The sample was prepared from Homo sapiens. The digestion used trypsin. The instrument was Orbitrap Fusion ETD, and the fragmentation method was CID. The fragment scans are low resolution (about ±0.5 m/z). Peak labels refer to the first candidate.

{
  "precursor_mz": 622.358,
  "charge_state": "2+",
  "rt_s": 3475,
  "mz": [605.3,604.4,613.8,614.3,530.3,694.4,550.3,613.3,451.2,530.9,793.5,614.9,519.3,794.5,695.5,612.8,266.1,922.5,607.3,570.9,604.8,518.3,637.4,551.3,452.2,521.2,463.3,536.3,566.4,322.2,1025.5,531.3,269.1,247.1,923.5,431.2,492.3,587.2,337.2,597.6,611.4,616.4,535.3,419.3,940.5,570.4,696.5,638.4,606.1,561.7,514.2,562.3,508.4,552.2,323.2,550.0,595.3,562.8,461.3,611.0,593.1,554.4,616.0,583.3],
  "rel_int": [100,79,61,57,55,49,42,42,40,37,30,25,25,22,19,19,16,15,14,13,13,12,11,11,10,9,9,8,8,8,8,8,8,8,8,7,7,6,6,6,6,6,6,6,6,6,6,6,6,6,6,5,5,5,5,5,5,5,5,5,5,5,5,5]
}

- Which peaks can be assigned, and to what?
    322.2 b3
  451.2 b4 or y1
  530.3 y6 2+
  550.3 b5
  551.3 b5 M+1
  607.3 b6
  613.3 parent-H2O 2+
  614.3 parent-NH3 2+
  637.4 y2
  638.4 y2 M+1
  694.4 y3
  695.5 y3 M+1
  793.5 y4
  922.5 y5
  923.5 y5 M+1

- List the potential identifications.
  1. LAHEVGWK[iTRAQ8plex] [near certain]

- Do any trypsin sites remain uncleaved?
  Count: 0.

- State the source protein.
  Large ribosomal subunit protein uL13 (RPL13A, P40429), residues 141 to 148.